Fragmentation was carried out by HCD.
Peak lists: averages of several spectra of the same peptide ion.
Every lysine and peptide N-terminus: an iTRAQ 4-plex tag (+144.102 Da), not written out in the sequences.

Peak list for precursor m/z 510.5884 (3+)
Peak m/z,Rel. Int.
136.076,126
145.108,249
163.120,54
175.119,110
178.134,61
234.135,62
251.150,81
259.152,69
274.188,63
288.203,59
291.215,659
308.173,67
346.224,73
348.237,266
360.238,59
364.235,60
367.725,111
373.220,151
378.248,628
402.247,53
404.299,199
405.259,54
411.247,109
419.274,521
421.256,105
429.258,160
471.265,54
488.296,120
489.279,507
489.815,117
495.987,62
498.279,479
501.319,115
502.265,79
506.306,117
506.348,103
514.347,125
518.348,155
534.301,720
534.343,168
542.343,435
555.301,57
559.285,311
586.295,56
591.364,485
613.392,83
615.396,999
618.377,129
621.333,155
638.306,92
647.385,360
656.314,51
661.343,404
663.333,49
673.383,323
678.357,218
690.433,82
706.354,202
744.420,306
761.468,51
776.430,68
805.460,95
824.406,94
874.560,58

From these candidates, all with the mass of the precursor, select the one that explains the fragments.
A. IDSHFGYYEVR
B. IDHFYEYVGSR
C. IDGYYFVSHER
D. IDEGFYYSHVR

Option D: IDEGFYYSHVR.

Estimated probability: 0.99
Interpreted peaks: y1 (175.119), y2 (274.188), y3 (411.247), y4 (498.279), y5 (661.343), y6 (824.406), b2 (373.220), b3 (502.265), b4 (559.285), b5 (706.354), a5 (678.357), imm. Y (136.076), tag ion (145.108)